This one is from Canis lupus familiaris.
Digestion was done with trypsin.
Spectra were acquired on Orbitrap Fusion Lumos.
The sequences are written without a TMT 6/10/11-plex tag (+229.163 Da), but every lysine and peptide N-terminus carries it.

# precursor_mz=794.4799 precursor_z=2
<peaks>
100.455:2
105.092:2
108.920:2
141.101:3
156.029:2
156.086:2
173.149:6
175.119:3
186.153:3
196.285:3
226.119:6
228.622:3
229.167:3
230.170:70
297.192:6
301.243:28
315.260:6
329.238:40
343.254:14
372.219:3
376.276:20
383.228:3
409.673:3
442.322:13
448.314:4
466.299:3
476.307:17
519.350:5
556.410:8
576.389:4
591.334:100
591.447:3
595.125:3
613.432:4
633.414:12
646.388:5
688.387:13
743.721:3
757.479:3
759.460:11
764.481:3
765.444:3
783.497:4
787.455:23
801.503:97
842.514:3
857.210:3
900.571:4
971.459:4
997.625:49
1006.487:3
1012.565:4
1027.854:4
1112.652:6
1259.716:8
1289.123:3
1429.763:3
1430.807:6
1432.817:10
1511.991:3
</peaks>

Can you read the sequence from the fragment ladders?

For precursor m/z 794.4799 and charge 2+: neutral mass 1586.945 Da.

y series, C-terminal end first, starting from the mass of water plus a proton (19.018):
y1 376.276: +357.258 = K(+229.16)
y3 576.389: +200.113 = possibly L/I + S, or T + V
y4 633.414: +57.025 = G
y6 801.503: +168.089 = possibly A + P
y7 900.571: +99.068 = V
y8 997.625: +97.054 = P
y9 1112.652: +115.027 = D
y10 1259.716: +147.064 = F
Going from the last y ion to the whole peptide (MH+): 328.24 = V with the terminal +229.16

b series (read from the N-terminus; start 1.007, a proton):
b1 329.238: +328.231 = V with the terminal +229.16
b2 476.307: +147.069 = F
b3 591.334: +115.027 = D
b4 688.387: +97.053 = P
b5 787.455: +99.068 = V
b 1012.565: +225.110 = possibly P + Q
MH+ less water exceeds the last b ion by 557.38, corresponding to an unread stretch

Putting the steps together: VFDPV<gap 168.089>G<gap 200.113>K. This is not a full sequence.

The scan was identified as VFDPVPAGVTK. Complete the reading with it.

Gap 168.089 -> PA (168.090)
Gap 200.113 -> VT (200.116)
Calculated mass 1586.944 Da; observed 1586.945 Da.

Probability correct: 0.99
Fragment matches: 226.119 internal PAG, 230.170 tag ion, 301.243 a1, 329.238 b1, 376.276 y1, 448.314 a2, 476.307 b2, 576.389 y3, 591.334 b3, 633.414 y4, 688.387 b4, 759.460 a5, 783.497 y6-H2O, 787.455 b5, 801.503 y6, 900.571 y7, 997.625 y8, 1012.565 b8, 1112.652 y9, 1259.716 y10